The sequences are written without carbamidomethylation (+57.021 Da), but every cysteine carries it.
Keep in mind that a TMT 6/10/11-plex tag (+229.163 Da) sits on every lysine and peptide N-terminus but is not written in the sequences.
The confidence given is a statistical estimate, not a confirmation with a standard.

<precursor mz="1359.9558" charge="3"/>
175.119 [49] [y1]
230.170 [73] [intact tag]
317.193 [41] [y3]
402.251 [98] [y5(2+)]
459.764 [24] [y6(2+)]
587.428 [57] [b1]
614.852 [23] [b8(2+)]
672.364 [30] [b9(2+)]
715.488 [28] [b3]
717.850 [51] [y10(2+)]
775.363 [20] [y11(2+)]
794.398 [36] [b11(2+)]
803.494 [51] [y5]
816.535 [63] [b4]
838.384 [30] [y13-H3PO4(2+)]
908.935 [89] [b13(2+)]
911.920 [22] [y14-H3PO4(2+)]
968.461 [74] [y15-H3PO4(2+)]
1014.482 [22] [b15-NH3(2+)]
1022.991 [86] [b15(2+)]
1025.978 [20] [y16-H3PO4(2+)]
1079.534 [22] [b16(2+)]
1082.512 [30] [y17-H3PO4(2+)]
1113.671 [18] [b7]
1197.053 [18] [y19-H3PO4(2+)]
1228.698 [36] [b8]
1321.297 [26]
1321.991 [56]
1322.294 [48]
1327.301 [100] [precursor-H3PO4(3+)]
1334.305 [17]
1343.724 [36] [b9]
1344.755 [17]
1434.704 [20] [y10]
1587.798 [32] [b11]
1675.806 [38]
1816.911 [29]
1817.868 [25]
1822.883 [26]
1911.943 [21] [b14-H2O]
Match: KGATPAEDDEDNDIDLFGS(+79.97)DEEEEDKEAAR (very strong, 99%)
Modifications: phosphorylation on S19
Molecular formula: C158[13C]12H265N39[15N]3O71P
Calculated mass: 4076.8468 Da
Precursor error: -0.3 ppm
Cleavages seen: 16 of 29
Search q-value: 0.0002
Precursor neutral mass: 4076.846 Da

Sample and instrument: Biological source: Rattus norvegicus. Recorded for this sample: strain: INS-1E; material: cell lysate; medium: Krebs-Ringer bicarbonate HEPES buffer; extract: TiO2 phosphopeptide-enriched; multiplexed conditions: high glucose 16.7 mM and low glucose 2.5 mM at 5, 30 and 60 min. Protein digestion was performed with trypsin. Analysis was carried out on LTQ Orbitrap Elite.